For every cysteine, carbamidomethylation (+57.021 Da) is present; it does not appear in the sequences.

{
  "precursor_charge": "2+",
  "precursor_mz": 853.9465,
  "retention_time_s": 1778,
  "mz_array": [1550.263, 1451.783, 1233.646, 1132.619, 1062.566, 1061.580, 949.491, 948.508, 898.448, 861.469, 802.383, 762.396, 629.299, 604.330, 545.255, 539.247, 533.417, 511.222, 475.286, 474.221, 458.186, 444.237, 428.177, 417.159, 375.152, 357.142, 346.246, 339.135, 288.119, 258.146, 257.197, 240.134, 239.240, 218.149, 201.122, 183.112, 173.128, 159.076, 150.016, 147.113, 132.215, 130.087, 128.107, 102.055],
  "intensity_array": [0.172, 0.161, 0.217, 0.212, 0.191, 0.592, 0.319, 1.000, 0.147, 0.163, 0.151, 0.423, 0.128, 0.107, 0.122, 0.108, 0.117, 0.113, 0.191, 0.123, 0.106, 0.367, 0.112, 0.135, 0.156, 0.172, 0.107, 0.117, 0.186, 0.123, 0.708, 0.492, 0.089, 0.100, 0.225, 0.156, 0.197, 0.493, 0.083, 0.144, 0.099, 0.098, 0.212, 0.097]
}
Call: VTGSETAISVSAEEKAK
Confidence in the match: 99%
Mods: none | Chemical formula: C71H123N19O29 | Precursor error: +2.9 ppm | Share of listed intensity explained: 60% | Cleavages seen: 13 of 16 | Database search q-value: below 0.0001 | From protein: Lipoprotein (FUT82_03745, A0A0B7H1G7) | Protein positions: 178-194 | Observed mass: 1705.878 Da | Order not fixed by the main ion series: V1-T2, S4-E5, S11-A12
Annotated peaks: y1 = 147.113, y2 = 218.149, y3 = 346.246, y4 = 475.286, y5 = 604.330, y7 = 762.396, y8 = 861.469, y9 = 948.508, y10 = 1061.580, y11 = 1132.619, y12 = 1233.646, b2 = 201.122, b3 = 258.146, b5 = 474.221, y1-NH3 = 130.087, b2-H2O = 183.112, b3-H2O = 240.134, a2 = 173.128, int. TG = 159.076, int. SAE = 288.119, int. TGSE = 375.152, int. SAEE = 417.159, immonium E = 102.055

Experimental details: Recorded for this sample: material: cell pellet. Enzyme: trypsin. For these measurements the instrument was Q Exactive.